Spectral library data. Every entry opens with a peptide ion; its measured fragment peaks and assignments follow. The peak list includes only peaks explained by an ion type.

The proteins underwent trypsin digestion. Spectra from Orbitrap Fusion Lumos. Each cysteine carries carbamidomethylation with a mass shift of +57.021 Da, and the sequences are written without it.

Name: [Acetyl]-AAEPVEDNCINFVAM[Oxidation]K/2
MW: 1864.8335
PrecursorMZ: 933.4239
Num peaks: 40
102.05 23 Imm-E
120.08 6 Imm-F
129.10 17 y1-H2O+
130.09 8 y1-NH3+
147.11 25 y1+
157.10 7 a2+
185.09 83 b2+
230.15 16 y2-CH4SO+
276.14 8 y2-H2O+
294.15 45 y2+
298.14 8 AEP internal
301.19 40 y3-CH4SO+
314.13 45 b3+
326.17 47 EPV internal
361.19 9 NFV internal
365.18 100 y3+
388.16 7 NCI internal
390.11 9 DNC internal
400.25 22 y4-CH4SO+
411.19 21 b4+
441.20 42 PVED internal
464.25 36 y4+
519.15 8 EDNC internal
547.33 15 y5-CH4SO+
555.24 19 PVEDN internal
611.33 17 y5+
661.37 36 y6-CH4SO+
715.27 21 PVEDNC internal
725.37 36 y6+
774.45 17 y7-CH4SO+
838.45 14 y7+
998.48 16 y8+
1048.53 18 y9-CH4SO+
1112.52 19 y9+
1163.56 22 y10-CH4SO+
1227.55 13 y10+
1292.60 33 y11-CH4SO+
1356.60 26 y11+
1488.72 15 y13-CH4SO+
1552.72 33 y13+
Confidence: 0.99

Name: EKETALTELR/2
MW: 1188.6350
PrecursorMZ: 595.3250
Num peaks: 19
175.12 16 y1+
230.15 2 a2+
240.13 44 b2-H2O+
258.14 7 b2+
288.20 21 y2+
369.18 14 b3-H2O+
387.19 15 b3+
417.24 5 y3+
470.22 5 b4-H2O+
518.29 26 y4+
541.26 3 b5-H2O+
631.38 34 y5+
654.34 2 b6-H2O+
702.41 41 y6+
803.46 78 y7+
914.49 17 y8-H2O+
932.50 100 y8+
1042.58 5 y9-H2O+
1060.59 12 y9+
Confidence: 0.99

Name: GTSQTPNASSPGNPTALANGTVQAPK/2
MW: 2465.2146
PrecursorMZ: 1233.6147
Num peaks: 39
129.10 5 y1-H2O+
147.11 5 y1+
159.08 6 b2+
212.10 24 PN internal
216.10 14 SQ internal
226.15 5 y2-H2O+
244.17 43 y2+
269.12 12 PGN internal
283.14 27 PNA internal
299.14 8 TSQ-H2O internal
315.20 20 y3+
317.14 5 TSQ internal
356.16 7 b4-H2O+
370.17 14 PNAS internal
384.19 7 TPNA internal
426.23 9 y4-NH3+
443.26 15 y4+
454.27 7 PTALA internal
457.20 23 b5-H2O+
475.21 11 b5+
538.26 7 PGNPTA internal
542.33 9 y5+
554.26 6 b6-H2O+
668.31 5 b7-H2O+
700.40 20 y7+
757.35 9 b8+
768.42 4 y16++
814.44 24 y8+
885.48 45 y9+
913.39 4 b10-H2O+
914.40 5 b10-H2O+ isotope
931.42 6 b10+
996.50 7 y21++
998.56 27 y10+
1069.60 17 y11+
1250.67 11 y13-NH3+
1267.70 100 y13+
1535.82 68 y16+
1622.84 6 y17+
Confidence: 0.99

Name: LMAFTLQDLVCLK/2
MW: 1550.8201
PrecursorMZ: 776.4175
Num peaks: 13
120.08 76 Imm-F
217.14 100 a2+
245.13 88 b2+
316.17 50 b3+
420.23 80 y3+
519.30 28 y4+
632.38 26 y5+
747.40 50 y6+
858.44 27 y7-NH3+
875.47 47 y7+
988.54 49 y8+
1089.59 67 y9+
1307.70 27 y11+
Confidence: 0.99

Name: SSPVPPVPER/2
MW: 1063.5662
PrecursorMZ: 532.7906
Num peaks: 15
147.08 1 a2+
169.13 10 PV-CO internal
175.07 1 b2+
175.12 2 y1+
197.13 4 PV internal
254.11 8 b3-H2O+
272.12 2 b3+
299.17 3 y5++
343.20 3 a4+
371.19 2 b4+
401.22 2 y3+
597.33 11 y5+
694.39 100 y6+
793.45 1 y7+
890.51 5 y8+
Confidence: 0.99

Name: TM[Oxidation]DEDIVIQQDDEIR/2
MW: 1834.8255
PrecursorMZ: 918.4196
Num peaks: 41
175.12 21 y1+
185.09 6 b2-CH4SO+
231.08 4 b2-H2O+
245.08 6 DE internal
249.09 23 b2+
263.07 8 M[Oxidation]D internal
288.20 18 y2+
300.12 4 b3-CH4SO+
346.11 5 b3-H2O+
360.10 10 DED internal
364.12 18 b3+
392.11 5 M[Oxidation]DE internal
417.24 16 y3+
429.16 3 b4-CH4SO+
465.16 4 a4+
473.19 6 DEDI internal
475.15 3 b4-H2O+
493.16 11 b4+
507.14 8 M[Oxidation]DED internal
532.27 26 y4+
544.19 6 b5-CH4SO+
590.18 14 b5-H2O+
608.19 27 b5+
647.29 10 y5+
657.27 3 b6-CH4SO+
693.28 9 a6+
721.27 7 b6+
757.35 3 y6-H2O+
758.33 7 y6-NH3+
775.36 20 y6+
802.32 3 b7-H2O+
885.40 10 y7-H2O+
886.39 19 y7-NH3+
903.42 47 y7+
999.48 5 y8-NH3+
1016.50 100 y8+
1115.57 83 y9+
1228.65 23 y10+
1343.68 25 y11+
1472.73 8 y12+
1587.75 8 y13+
Confidence: 0.99